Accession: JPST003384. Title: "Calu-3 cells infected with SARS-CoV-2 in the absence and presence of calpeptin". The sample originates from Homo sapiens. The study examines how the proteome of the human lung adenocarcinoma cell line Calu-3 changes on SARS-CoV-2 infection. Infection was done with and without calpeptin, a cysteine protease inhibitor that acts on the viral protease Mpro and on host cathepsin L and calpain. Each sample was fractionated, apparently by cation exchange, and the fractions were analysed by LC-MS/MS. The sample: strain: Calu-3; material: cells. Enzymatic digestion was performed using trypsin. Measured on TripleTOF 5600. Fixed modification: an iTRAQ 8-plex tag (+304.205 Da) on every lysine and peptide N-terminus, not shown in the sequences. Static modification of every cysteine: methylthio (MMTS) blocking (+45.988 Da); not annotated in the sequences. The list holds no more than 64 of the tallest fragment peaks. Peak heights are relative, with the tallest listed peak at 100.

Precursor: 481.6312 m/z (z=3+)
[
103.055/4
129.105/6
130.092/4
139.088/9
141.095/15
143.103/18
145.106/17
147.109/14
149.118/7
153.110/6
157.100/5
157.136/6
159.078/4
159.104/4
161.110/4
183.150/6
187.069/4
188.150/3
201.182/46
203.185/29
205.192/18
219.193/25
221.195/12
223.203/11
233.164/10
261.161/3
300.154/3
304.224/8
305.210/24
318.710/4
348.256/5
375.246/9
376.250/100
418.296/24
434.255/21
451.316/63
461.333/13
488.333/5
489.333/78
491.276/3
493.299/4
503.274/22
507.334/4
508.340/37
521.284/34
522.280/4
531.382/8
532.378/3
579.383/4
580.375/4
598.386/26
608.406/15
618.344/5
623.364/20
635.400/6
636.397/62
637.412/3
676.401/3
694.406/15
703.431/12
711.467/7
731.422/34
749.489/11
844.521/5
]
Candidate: AIFLADGK [99%]
Modifications: only the fixed ones
Formula: C53[13C]14H111N15[15N]2O17
Monoisotopic mass: 1441.8754 Da
Error: -2.5 ppm
Explained intensity: 47%
Backbone bonds with an ion: 7 of 7
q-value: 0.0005
Observed mass: 1441.872 Da
Peak annotations:
| m/z | ion |
|---|---|
| 187.069 | internal AD |
| 233.164 | internal IF-CO |
| 261.161 | internal IF |
| 300.154 | internal LAD |
| 305.210 | whole tag |
| 348.256 | a1 |
| 376.250 | b1 |
| 451.316 | y1 |
| 461.333 | a2 |
| 489.333 | b2 |
| 508.340 | y2 |
| 608.406 | a3 |
| 623.364 | y3 |
| 636.397 | b3 |
| 676.401 | y4-H2O |
| 694.406 | y4 |
| 749.489 | b4 |